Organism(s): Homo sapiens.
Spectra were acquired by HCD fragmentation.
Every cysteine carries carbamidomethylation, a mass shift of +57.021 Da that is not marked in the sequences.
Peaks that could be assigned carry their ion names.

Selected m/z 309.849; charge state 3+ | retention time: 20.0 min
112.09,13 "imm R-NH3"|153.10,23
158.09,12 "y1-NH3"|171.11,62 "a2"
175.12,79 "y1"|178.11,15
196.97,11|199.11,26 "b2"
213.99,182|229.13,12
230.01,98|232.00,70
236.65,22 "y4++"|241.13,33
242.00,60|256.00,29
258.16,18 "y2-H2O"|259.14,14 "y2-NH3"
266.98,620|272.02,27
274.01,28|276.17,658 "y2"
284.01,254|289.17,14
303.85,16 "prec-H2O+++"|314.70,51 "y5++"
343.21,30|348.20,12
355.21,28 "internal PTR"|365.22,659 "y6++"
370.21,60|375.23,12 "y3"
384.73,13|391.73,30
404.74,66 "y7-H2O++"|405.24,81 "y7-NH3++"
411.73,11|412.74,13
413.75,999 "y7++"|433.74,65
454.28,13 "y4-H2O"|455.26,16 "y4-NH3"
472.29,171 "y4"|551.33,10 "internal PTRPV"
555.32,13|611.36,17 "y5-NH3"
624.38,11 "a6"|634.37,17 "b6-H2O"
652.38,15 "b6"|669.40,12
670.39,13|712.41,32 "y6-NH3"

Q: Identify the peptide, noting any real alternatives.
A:
  TPTRPVTR: 99%

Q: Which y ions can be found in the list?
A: y1, y2, y3, y4, y5, y6 and y7.

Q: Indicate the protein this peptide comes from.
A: Dihydropyrimidinase-related protein 5 (DPYSL5, Q9BPU6), residues 514 to 521.

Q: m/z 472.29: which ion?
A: m/z: 472.29 | Ion: y4 | Description: the last 4 residues (PVTR), charge 1+

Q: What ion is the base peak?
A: m/z 413.75 represents y7++, namely the last 7 residues (PTRPVTR), charge 2+.